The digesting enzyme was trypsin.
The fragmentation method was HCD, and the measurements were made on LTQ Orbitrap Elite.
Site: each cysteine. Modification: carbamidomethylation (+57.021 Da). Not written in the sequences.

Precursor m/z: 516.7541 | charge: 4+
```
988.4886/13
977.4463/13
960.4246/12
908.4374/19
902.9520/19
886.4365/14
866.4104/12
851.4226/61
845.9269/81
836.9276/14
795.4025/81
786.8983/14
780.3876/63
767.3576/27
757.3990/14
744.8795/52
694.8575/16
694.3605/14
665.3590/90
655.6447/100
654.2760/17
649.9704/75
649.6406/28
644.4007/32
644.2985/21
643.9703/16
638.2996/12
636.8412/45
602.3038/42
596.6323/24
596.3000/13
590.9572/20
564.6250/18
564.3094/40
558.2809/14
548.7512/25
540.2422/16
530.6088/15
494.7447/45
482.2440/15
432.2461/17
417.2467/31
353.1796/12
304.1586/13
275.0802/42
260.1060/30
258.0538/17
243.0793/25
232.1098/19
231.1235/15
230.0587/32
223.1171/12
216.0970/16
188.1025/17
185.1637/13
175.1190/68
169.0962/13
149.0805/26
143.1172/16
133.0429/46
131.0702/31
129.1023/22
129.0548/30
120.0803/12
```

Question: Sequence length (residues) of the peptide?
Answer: It contains 17 residues.

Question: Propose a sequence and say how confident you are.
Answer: VCNTTTDRKHADTFLER, high

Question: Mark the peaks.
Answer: [(175.1190, "y1"), (304.1586, "y2"), (417.2467, "y3"), (564.3094, "y4"), (665.3590, "y5"), (780.3876, "y6"), (851.4226, "y7"), (988.4886, "y8"), (494.7447, "y8²⁺"), (636.8412, "y10²⁺"), (694.3605, "y11²⁺"), (744.8795, "y12²⁺"), (795.4025, "y13²⁺"), (530.6088, "y13³⁺"), (845.9269, "y14²⁺"), (902.9520, "y15²⁺"), (602.3038, "y15³⁺"), (655.6447, "y16³⁺"), (260.1060, "b2"), (786.8983, "y13-NH3²⁺"), (836.9276, "y14-H2O²⁺"), (232.1098, "a2"), (188.1025, "internal NT-CO"), (216.0970, "internal NT"), (275.0802, "internal CN"), (120.0803, "immonium F"), (133.0429, "immonium C(cam)"), (694.8575, "y11²⁺ iso1")]